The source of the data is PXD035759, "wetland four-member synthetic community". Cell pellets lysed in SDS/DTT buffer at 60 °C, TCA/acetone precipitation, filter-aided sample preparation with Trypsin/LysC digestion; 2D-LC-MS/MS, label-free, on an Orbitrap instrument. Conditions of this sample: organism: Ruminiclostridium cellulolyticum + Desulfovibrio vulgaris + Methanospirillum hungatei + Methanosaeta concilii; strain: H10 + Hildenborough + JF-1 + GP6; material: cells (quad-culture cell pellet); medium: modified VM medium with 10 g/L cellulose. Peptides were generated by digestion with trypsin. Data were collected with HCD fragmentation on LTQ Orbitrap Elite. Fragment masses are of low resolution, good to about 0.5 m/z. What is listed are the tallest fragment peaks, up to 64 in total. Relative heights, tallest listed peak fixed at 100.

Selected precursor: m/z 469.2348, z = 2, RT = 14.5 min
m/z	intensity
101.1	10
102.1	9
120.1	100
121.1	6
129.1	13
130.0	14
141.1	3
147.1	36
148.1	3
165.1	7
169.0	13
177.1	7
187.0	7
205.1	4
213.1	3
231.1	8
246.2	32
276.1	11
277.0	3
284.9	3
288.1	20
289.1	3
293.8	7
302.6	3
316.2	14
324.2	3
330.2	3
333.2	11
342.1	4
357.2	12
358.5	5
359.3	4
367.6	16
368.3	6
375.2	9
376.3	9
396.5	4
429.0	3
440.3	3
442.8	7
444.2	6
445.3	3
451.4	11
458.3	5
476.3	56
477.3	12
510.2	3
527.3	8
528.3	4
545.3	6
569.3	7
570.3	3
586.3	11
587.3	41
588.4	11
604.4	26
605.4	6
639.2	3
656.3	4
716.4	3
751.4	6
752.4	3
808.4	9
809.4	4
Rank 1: EGFQTEVK (almost certain)
Mods: none | Molecular formula: C41H64N10O15 | Calculated mass: 936.4553 Da | Precursor error: -0.2 ppm | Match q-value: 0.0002 | Precursor neutral mass: 936.455 Da | Order taken from the database: none
Fragment assignments:
101.1	10	n/a
102.1	9	n/a
120.1	100	imm(F)
121.1	6	n/a
129.1	13	y1-H2O
130.0	14	y1-NH3
141.1	3	n/a
147.1	36	y1
148.1	3	n/a
165.1	7	n/a
169.0	13	b2-H2O
177.1	7	n/a
187.0	7	b2
205.1	4	n/a
213.1	3	n/a
231.1	8	n/a
246.2	32	y2
276.1	11	n/a
277.0	3	n/a
284.9	3	n/a
288.1	20	n/a
289.1	3	n/a
293.8	7	n/a
302.6	3	n/a
316.2	14	b3-H2O
324.2	3	n/a
330.2	3	n/a
333.2	11	n/a
342.1	4	n/a
357.2	12	y3-H2O
358.5	5	n/a
359.3	4	n/a
367.6	16	n/a
368.3	6	n/a
375.2	9	y3
376.3	9	n/a
396.5	4	n/a
429.0	3	n/a
440.3	3	n/a
442.8	7	n/a
444.2	6	b4-H2O
445.3	3	n/a
451.4	11	n/a
458.3	5	y4-H2O
476.3	56	y4
477.3	12	y4+i
510.2	3	n/a
527.3	8	n/a
528.3	4	n/a
545.3	6	b5-H2O
569.3	7	n/a
570.3	3	n/a
586.3	11	y5-H2O
587.3	41	y5-NH3
588.4	11	y5-NH3+i
604.4	26	y5
605.4	6	y5+i
639.2	3	n/a
656.3	4	n/a
716.4	3	n/a
751.4	6	y6
752.4	3	y6+i
808.4	9	y7
809.4	4	y7+i